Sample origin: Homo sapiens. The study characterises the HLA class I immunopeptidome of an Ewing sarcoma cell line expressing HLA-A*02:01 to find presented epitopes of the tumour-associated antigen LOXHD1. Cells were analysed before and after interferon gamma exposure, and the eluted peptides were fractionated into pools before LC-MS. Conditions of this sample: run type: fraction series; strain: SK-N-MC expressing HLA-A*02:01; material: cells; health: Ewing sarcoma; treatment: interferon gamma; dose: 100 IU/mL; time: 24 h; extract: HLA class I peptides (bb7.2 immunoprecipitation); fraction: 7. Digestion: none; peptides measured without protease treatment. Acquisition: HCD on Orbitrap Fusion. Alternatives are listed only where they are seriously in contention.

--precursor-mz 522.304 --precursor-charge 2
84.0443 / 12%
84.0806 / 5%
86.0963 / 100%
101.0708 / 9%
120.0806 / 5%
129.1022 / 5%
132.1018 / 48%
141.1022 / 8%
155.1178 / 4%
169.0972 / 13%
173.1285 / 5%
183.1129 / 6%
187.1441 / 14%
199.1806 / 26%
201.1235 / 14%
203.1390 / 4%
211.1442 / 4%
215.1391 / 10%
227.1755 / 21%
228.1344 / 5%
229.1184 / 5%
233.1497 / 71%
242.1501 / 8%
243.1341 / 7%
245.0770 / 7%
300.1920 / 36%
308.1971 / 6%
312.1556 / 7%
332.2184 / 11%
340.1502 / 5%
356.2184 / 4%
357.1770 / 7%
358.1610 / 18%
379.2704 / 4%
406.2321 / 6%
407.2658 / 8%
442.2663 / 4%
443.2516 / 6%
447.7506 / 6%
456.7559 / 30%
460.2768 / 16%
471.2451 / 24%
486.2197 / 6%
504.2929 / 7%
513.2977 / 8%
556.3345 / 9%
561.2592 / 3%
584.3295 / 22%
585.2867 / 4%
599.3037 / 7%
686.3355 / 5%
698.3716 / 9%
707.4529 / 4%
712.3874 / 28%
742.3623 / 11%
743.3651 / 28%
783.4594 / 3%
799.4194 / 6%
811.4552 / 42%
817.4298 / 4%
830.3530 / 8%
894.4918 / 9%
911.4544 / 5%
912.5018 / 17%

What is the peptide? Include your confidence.
* ILEDIQVTL: secure, 99%

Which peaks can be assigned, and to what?
84.04 Imm-E-H2O | 86.10 Imm-L/I | 101.07 Imm-Q | 132.10 y1 | 173.13 VT-CO internal | 183.11 VT-H2O internal | 199.18 a2 | 201.12 VT internal | 215.14 y2-H2O | 227.18 b2 | 228.13 QV internal | 229.12 DI internal | 233.15 y2 | 242.15 IQ internal | 243.13 LE internal | 245.08 ED internal | 332.22 y3 | 340.15 LED-H2O internal | 356.22 b3 | 357.18 DIQ internal | 358.16 LED internal | 442.27 y4-H2O | 443.25 y4-NH3 | 460.28 y4 | 471.25 b4 | 486.22 EDIQ internal | 513.30 parent-H2O++ | 556.33 y5-NH3 | 584.33 b5 | 712.39 b6 | 783.46 a7 | 799.42 y7-H2O | 811.46 b7 | 817.43 y7 | 894.49 b8-H2O | 912.50 b8

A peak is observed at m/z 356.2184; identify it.
You are looking at b3 at m/z 356.2184, which corresponds to the first 3 residues (ILE), charge 1+.

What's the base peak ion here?
Ion: Imm-L/I. m/z: 86.0963. Corresponds to the immonium ion of leucine or isoleucine.

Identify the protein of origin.
Bifunctional glutamate/proline--tRNA ligase (EPRS1, P07814), residues 1404 to 1412.